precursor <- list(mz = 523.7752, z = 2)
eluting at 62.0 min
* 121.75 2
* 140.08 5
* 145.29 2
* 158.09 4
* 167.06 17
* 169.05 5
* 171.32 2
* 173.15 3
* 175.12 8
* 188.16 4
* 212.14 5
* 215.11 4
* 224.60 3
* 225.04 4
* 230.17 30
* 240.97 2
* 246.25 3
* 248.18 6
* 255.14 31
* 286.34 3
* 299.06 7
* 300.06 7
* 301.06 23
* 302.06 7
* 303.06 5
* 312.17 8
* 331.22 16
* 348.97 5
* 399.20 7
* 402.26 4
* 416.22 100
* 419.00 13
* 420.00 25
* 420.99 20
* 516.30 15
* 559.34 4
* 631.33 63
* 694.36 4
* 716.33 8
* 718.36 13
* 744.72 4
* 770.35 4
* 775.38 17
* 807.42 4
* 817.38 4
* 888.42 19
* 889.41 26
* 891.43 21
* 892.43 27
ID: (tmt)-TANDSGPR (secure)
Formula: C39[13C]4H72N13[15N]O16
Monoisotopic mass: 1045.5355 Da
Precursor error: +0.3 ppm
Bond coverage: 7 of 7
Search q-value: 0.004
Observed mass: 1045.536 Da
Ion assignments: {"y1": 175.12, "y4": 416.22, "y7": 716.33, "b1": 331.22, "b2": 402.26, "b3": 516.30, "b4": 631.33, "b5": 718.36, "b6": 775.38, "y1-NH3": 158.09, "y2-NH3": 255.14, "y3-NH3": 312.17, "y4-NH3": 399.20, "tag ion": 230.17}

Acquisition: Species: Homo sapiens. Sample conditions: material: lung tissue; clinical group: never-smoker lung adenocarcinoma without EGFR or ALK alteration; extract: tryptic peptides, high-pH reversed-phase fraction, global proteome; fraction: 12. The digesting enzyme was trypsin. Spectra from Q Exactive, fragmentation method HCD.